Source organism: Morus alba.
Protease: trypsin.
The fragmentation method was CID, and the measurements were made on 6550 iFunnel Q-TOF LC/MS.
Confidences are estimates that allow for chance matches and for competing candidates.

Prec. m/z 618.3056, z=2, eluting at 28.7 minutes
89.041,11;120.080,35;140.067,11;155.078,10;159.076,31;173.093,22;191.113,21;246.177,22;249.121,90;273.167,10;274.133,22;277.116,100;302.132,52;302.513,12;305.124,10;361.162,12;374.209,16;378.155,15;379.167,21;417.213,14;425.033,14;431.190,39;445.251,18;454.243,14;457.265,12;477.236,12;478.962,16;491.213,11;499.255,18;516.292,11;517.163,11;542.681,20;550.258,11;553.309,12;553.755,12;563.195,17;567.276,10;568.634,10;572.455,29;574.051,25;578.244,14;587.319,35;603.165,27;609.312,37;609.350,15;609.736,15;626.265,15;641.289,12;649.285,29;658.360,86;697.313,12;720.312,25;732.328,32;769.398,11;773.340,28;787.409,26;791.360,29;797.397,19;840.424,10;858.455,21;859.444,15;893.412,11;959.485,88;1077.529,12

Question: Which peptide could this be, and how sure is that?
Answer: FETAEAAAAAQR [99%]

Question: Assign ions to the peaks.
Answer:
mz,ion
374.209,y3 +AQR
445.251,y4 +A
516.292,y5 +A
587.319,y6 +A
658.360,y7 +A
787.409,y8 +E
858.455,y9 +A
959.485,y10 +T
277.116,b2 +FE
578.244,b5 +TAE
649.285,b6 +A
720.312,b7 +A
791.360,b8 +A
499.255,y5-NH3
769.398,y8-H2O
840.424,y9-H2O
431.190,b4-H2O
773.340,b8-H2O
249.121,a2
173.093,int. TA
302.132,int. ETA
120.080,imm(F)

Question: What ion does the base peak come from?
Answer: You are looking at b2 at m/z 277.116, which corresponds to the first 2 residues (FE), charge 1+.

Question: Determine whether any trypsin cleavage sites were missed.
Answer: No missed cleavages.

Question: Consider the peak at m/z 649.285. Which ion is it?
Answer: m/z 649.285 is b6: the first 6 residues (FETAEA), charge 1+.